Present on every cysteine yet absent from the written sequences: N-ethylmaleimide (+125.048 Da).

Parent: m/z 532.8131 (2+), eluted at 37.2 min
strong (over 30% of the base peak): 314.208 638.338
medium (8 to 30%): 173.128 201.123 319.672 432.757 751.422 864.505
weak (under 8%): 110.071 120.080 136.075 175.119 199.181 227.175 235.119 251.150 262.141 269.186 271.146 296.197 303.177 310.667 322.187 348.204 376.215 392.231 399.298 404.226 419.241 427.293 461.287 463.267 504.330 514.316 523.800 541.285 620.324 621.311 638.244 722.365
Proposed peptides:
1. SILLPHTAGR - almost certain
Modifications: none
Elemental formula: C47H81N15O13
Calculated mass: 1063.6138 Da
Mass error: -2.0 ppm
Bond coverage: 7 of 9
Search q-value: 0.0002
Neutral mass: 1063.612 Da
Termini: one end was not made by the enzyme
Stretches of unproven order: S1-I2, A8-G9
Peak identities: 175.119 -> y1, 303.177 -> y3, 404.226 -> y4, 541.285 -> y5, 271.146 -> y5²⁺, 638.338 -> y6, 319.672 -> y6²⁺, 751.422 -> y7, 376.215 -> y7²⁺, 864.505 -> y8, 432.757 -> y8²⁺, 201.123 -> b2, 314.208 -> b3, 427.293 -> b4, 262.141 -> y5-H2O²⁺, 620.324 -> y6-H2O, 621.311 -> y6-NH3, 310.667 -> y6-H2O²⁺, 296.197 -> b3-H2O, 173.128 -> a2, 399.298 -> a4, 199.181 -> int. IL-CO, 227.175 -> int. IL, 235.119 -> int. PH, 348.204 -> int. LPH, 461.287 -> int. LLPH, 110.071 -> imm H

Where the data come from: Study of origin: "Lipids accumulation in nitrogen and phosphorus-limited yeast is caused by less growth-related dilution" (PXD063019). Species in the dataset: Yarrowia lipolytica and Rhodotorula toruloides. Protease for the digest: trypsin. Ions fragmented via HCD.